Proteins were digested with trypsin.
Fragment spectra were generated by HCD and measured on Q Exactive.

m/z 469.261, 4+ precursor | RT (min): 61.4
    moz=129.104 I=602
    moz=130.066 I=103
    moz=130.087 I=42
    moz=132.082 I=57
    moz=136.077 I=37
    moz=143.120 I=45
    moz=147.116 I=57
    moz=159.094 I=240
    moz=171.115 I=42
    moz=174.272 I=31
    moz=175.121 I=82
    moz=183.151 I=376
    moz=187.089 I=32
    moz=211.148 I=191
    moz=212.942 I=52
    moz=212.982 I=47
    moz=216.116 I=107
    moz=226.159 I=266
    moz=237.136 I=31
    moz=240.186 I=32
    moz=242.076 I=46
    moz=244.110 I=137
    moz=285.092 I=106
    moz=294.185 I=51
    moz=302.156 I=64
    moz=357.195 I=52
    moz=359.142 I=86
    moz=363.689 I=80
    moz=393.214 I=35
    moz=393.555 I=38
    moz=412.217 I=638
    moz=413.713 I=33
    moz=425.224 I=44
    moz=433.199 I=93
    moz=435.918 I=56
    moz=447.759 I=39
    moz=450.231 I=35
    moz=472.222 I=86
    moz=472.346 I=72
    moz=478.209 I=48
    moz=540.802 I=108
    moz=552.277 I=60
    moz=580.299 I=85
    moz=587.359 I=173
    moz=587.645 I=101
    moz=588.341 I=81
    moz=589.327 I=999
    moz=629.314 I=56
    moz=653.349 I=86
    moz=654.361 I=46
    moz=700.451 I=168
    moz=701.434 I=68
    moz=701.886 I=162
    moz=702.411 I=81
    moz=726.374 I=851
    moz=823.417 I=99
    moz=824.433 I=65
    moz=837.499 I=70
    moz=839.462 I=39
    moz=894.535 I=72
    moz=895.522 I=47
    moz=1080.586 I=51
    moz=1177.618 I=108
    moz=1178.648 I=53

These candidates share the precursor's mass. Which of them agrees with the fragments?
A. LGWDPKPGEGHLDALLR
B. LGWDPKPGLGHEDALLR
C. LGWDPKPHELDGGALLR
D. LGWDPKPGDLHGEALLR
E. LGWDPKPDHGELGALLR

Result: A, LGWDPKPGEGHLDALLR. Ion matches (b and y): 16 for A, 14 for B, 12 for C, 13 for D and 13 for E.

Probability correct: 0.99
Peak annotations: y_1 175.121, y_5 587.359, y_5 2+ 294.185, y_6 700.451, y_7 837.499, y_8 894.535, y_8 2+ 447.759, y_10 1080.586, y_10 2+ 540.802, y_11 1177.618, y_11 2+ 589.327, y_11 3+ 393.214, y_12 3+ 435.918, y_13 2+ 701.886, y_16 3+ 587.645, b_2 171.115, b_3 357.195, b_4 472.222, a_2 143.120, int. PGEGH 478.209, imm. W 159.094